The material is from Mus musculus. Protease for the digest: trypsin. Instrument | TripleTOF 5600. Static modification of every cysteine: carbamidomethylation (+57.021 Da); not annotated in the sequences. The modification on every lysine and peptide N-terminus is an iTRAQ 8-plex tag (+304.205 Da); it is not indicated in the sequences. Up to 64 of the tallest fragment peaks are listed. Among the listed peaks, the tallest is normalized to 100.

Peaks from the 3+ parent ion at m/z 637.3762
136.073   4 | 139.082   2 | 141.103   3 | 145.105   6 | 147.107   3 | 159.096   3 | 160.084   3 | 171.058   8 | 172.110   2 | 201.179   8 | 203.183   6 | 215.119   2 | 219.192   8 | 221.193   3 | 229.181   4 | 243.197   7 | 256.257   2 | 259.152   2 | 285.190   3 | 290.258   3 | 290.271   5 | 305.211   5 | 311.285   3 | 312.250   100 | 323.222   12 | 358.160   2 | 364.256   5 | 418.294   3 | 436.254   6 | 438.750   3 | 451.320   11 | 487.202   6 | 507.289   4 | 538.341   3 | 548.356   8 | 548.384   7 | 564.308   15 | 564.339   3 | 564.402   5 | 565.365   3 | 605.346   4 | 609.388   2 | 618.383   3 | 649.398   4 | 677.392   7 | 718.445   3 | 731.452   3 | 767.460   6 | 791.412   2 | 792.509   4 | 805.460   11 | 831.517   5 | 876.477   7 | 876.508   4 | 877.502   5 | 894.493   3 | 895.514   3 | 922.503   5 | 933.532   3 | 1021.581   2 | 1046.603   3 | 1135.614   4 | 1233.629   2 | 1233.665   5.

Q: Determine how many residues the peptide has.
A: Its length is 12 residues.

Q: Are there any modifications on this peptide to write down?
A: No modification to report.

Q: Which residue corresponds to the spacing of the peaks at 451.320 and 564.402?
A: The residue matching the gap of 113.082 is leucine or isoleucine (L/I), residue mass 113.084.

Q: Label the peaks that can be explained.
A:
- y1, 451.320
- y2, 564.402
- y4, 792.509
- b1, 436.254
- b2, 507.289
- b3, 564.308
- b4, 677.392
- b5, 805.460
- b6, 876.477
- b9, 1233.629
- a4, 649.398
- whole tag, 305.211

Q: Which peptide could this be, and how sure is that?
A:
1. MAGLQALEDIIK (near certain, 99%)

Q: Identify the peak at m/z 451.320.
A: m/z 451.320 is labelled y1, which refers to the last residue (K), charge 1+.

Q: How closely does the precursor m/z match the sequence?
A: The calculated m/z comes out at 637.3795, for an error of -5.2 ppm.